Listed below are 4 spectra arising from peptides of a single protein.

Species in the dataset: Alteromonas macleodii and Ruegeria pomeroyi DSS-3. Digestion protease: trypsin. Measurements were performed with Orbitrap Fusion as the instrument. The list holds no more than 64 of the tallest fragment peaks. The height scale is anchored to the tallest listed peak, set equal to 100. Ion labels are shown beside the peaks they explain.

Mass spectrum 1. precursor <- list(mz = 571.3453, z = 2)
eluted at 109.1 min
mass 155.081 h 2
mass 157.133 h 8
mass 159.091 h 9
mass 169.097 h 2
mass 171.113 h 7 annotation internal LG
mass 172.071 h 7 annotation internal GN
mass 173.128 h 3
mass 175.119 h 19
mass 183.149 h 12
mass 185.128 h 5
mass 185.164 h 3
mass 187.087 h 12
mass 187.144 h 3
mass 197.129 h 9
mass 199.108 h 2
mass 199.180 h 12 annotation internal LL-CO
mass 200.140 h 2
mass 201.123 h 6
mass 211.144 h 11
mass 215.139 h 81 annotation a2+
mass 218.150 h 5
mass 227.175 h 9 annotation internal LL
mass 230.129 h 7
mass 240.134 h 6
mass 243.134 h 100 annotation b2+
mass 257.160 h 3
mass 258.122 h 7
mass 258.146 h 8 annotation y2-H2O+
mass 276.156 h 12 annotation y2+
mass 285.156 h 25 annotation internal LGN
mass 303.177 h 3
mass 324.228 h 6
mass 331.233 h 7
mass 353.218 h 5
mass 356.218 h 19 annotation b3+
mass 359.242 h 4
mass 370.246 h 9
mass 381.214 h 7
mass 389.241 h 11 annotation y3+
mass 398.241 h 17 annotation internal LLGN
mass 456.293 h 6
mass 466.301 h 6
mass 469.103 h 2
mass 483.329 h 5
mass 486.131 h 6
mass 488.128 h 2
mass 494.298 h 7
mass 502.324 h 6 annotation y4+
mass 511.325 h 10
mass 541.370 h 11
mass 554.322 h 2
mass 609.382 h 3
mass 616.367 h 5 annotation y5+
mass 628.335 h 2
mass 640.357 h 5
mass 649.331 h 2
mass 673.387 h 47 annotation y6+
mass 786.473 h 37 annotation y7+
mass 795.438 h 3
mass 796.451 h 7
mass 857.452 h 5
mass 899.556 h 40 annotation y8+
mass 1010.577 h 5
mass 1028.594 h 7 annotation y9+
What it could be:
  LELLGNLIEK (secure, 99%)

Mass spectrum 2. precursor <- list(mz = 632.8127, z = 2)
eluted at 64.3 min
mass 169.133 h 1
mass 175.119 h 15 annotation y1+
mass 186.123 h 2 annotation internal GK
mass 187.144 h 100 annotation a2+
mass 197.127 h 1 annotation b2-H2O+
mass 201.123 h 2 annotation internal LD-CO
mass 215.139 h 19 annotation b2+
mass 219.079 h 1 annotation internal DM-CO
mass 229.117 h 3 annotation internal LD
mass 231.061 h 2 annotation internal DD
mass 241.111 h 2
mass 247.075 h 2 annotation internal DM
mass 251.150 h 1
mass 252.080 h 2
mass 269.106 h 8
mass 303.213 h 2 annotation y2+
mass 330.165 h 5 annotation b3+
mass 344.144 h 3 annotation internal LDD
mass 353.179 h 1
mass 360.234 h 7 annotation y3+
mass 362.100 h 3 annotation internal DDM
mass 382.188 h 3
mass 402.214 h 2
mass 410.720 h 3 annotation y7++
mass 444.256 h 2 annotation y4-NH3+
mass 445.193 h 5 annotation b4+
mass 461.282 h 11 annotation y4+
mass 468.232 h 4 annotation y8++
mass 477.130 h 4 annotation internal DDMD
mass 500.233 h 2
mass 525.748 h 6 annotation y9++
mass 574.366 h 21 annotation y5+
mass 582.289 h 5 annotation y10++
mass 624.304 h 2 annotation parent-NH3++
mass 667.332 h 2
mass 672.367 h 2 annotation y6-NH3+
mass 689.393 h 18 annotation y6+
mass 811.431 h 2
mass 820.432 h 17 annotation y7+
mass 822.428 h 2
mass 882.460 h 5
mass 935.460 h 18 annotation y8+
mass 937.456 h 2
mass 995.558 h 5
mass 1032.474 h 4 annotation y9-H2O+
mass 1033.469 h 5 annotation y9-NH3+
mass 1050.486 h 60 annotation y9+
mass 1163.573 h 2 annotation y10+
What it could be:
  TLDDMDLTGKR (secure, 99%)

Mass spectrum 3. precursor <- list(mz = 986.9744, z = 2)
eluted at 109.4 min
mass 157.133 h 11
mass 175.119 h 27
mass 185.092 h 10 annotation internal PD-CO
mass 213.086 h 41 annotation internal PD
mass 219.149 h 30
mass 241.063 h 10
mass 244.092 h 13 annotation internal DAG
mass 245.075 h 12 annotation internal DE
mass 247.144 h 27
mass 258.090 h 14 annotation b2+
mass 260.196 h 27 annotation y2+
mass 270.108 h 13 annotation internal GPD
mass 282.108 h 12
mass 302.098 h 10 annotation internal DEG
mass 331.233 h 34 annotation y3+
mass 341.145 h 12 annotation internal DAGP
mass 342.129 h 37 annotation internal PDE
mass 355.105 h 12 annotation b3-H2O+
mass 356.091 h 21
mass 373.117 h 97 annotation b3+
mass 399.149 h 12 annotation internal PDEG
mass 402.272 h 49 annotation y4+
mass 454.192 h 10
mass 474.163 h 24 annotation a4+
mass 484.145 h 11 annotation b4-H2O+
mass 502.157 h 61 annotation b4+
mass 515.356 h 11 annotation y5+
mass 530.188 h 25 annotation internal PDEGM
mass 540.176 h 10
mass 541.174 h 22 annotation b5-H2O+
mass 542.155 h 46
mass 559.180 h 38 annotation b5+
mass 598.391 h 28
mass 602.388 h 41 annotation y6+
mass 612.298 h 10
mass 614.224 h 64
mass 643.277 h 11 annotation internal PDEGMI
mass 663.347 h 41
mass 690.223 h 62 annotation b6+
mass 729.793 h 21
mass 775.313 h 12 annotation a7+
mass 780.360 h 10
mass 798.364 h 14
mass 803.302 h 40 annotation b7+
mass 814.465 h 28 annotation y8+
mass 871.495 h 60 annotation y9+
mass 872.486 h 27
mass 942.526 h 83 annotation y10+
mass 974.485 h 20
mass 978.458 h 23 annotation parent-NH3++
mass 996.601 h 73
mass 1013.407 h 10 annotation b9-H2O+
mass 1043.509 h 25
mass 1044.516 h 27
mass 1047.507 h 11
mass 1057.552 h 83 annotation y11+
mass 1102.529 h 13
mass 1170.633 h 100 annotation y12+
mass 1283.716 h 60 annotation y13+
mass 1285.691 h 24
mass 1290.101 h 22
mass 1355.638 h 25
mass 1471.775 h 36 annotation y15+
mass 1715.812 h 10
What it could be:
  C(cam)PDEGMILDAGPDSLAAIK (secure, 99%)

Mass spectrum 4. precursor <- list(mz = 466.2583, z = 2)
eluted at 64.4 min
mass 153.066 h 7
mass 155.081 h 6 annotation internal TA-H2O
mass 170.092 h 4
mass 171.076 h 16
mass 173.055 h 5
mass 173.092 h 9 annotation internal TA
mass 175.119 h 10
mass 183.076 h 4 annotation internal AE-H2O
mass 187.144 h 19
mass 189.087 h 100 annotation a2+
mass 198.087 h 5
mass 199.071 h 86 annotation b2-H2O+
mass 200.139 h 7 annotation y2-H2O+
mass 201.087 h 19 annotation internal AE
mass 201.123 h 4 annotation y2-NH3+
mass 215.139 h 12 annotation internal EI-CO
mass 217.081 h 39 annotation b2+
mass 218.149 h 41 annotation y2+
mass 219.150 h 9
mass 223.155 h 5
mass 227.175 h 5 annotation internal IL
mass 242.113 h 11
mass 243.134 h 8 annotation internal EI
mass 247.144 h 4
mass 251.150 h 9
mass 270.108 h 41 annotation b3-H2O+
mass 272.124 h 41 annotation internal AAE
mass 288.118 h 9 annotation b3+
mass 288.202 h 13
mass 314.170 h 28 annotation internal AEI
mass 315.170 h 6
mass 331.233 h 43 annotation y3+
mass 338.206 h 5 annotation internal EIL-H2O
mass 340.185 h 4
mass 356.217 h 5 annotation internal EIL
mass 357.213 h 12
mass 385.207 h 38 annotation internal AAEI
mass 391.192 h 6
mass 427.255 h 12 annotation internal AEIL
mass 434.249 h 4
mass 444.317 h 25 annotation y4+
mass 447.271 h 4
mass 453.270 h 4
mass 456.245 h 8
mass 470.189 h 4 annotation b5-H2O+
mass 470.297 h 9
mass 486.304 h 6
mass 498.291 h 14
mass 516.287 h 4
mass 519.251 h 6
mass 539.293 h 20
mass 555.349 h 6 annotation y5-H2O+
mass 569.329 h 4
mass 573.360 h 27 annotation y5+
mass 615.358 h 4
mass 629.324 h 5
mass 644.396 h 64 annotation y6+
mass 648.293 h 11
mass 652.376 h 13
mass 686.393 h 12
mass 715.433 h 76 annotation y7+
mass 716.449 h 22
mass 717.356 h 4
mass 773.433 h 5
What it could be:
  DTAAEILAK (secure, 99%)

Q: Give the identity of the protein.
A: Phosphoglycerate kinase (pgk, Q5LR94, Ruegeria pomeroyi).

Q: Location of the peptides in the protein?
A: TLDDMDLTGKR (5-15), LELLGNLIEK (202-211), DTAAEILAK (244-252), CPDEGMILDAGPDSLAAIK (286-304).

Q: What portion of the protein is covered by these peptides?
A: In residues: 49 of 398, or 12%.